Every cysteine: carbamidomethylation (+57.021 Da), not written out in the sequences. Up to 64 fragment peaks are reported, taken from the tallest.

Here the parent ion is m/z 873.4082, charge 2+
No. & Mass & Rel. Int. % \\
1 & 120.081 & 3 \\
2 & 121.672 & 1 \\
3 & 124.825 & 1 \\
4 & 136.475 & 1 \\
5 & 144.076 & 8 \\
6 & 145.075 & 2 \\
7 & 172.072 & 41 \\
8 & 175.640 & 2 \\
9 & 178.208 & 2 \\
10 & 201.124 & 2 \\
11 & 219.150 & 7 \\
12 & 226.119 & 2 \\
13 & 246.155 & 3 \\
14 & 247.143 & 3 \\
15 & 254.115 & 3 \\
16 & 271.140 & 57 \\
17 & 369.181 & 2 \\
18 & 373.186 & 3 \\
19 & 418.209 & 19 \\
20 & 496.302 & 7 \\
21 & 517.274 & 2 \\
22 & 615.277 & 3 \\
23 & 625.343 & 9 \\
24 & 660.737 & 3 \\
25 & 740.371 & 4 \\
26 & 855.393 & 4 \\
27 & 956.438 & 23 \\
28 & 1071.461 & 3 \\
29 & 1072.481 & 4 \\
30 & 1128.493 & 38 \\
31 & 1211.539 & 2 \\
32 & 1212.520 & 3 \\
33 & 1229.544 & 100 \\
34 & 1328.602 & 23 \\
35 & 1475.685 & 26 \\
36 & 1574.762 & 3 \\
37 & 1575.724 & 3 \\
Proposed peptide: [Carbamyl]-QVFVTGDTDDEHLAR
Probability: 90%
Modifications: carbamylation on the N-terminus | Chemical formula: C73H112N22O28 | Calculated mass: 1744.8016 Da | Error: +0.1 ppm | Organism: Trichoplusia ni | Precursor neutral mass: 1744.802 Da
Fragment ions: 246.155 y2, 496.302 y4, 625.343 y5, 740.371 y6, 855.393 y7, 956.438 y8, 1071.461 y9, 1128.493 y10, 1229.544 y11, 615.277 y11++, 1328.602 y12, 1475.685 y13, 1574.762 y14, 172.072 b1, 271.140 b2, 418.209 b3, 517.274 b4, 1211.539 y11-H2O, 1212.520 y11-NH3, 254.115 b2-NH3, 144.076 a1, 201.124 int. VT, 219.150 int. VF-CO, 247.143 int. VF, 120.081 immonium F

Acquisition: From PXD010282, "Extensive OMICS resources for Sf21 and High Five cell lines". Species listed for the study: Spodoptera frugiperda and Trichoplusia ni. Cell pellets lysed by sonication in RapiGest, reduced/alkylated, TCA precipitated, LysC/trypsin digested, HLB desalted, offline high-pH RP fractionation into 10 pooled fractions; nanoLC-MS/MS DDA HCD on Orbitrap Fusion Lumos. The sample: strain: High Five; material: cells; extract: tryptic peptides, high pH reversed-phase prefractionated; method: MaxQuant Andromeda peak list, HCD FTMS. Proteolysis: trypsin. Note that fragments of known charge are reported as if singly charged.